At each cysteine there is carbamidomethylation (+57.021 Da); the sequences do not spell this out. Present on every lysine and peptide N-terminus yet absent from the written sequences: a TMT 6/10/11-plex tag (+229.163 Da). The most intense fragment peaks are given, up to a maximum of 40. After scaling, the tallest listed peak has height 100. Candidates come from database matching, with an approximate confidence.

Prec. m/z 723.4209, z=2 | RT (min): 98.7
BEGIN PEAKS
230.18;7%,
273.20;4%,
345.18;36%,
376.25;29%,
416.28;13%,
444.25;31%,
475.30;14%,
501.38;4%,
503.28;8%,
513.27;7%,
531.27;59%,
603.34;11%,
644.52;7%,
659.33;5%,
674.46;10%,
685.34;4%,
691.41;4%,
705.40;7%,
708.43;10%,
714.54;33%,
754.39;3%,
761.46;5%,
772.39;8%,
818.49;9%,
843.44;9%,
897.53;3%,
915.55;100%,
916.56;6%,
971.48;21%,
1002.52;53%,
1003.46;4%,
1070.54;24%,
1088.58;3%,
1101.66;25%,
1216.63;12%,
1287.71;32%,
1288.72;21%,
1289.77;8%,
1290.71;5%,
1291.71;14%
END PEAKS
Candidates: {"DVSPGSAQVK": "99%"}
Mods: only the fixed ones; Molecular formula: C57[13C]8H110N14[15N]2O20; Monoisotopic mass: 1444.8291 Da; Mass error: -1.3 ppm; Matched intensity: 79%; Bond coverage: 9 of 9; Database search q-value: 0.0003; Neutral mass: 1444.827 Da; Peptide ends: one end was not made by the enzyme; Residues whose order the peaks leave open: none
Identified fragments:
ion	m/z
b1	345.18
y1	376.25
a2	416.28
b2	444.25
y2	475.30
a3	503.28
b3-H2O	513.27
b3	531.27
y3	603.34
y4	674.46
b5	685.34
precursor-H2O++	714.54
b6-H2O	754.39
y5	761.46
b6	772.39
y6	818.49
b7	843.44
y7-H2O	897.53
y7	915.55
y7 13C	916.56
b8	971.48
y8	1002.52
y8 13C	1003.46
b9	1070.54
y9	1101.66

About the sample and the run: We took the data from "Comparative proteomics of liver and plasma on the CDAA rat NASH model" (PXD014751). Sample species: Rattus norvegicus. Recorded for this sample: strain: Han Wistar (RjHan:WI); time: 12 weeks on diet; diet: CDAA and CSAA animals mixed in one TMT plex. For digestion, trypsin was used. The mass spectrometer used was Orbitrap Fusion Lumos, with CID as the fragmentation method. MS2 resolution: low (0.5 m/z tolerance).